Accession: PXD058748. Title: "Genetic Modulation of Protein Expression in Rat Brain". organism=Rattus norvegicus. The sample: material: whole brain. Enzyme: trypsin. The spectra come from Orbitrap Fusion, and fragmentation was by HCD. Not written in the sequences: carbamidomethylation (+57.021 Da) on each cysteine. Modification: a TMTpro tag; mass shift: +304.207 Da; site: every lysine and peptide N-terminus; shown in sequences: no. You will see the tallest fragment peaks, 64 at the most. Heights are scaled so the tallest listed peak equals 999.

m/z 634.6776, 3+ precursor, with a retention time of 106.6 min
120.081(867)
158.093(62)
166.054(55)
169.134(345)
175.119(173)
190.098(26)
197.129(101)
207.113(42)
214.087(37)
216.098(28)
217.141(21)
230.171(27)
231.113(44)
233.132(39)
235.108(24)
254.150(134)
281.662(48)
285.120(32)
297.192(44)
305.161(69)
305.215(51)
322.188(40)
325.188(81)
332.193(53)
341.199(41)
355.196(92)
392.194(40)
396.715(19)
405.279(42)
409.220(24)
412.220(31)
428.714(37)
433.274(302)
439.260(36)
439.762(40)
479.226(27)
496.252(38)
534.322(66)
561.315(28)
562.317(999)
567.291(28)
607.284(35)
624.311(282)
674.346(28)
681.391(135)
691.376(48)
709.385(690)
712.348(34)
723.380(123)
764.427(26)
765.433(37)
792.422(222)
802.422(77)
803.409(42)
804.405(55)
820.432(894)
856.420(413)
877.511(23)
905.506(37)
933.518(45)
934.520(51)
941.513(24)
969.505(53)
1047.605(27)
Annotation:
y1 +R 175.119
y2 +F 322.188
y3 +S 409.220
y4 +S 496.252
y5 +A 567.291
y6 +G 624.311
y7 +V 723.380
y8 +P 820.432
y9 +L 933.518
b1 +Q 433.274
b2 +E 562.317
b3 +F 709.385
b4 +M(ox) 856.420
b5 +I 969.505
y1-NH3 158.093
y2-NH3 305.161
y3-NH3 392.194
y4-NH3 479.226
y6-NH3 607.284
y8-H2O 802.422
y8-NH3 803.409
b3-H2O 691.376
b4-CH4SO 792.422
b5-CH4SO 905.506
a1 405.279
a2 534.322
a3 681.391
a5 941.513
int. PV-CO 169.134
int. PV 197.129
int. SF-CO 207.113
int. GAS 216.098
int. SF 235.108
int. PVG 254.150
int. PVGA 325.188
int. PVGAS 412.220
immonium F 120.081
cleaved tag 305.215
y9 13C 934.520
Matches:
  QEFM(ox)ILPVGASSFR: very high, 99%
Precursor mass error: +3.6 ppm
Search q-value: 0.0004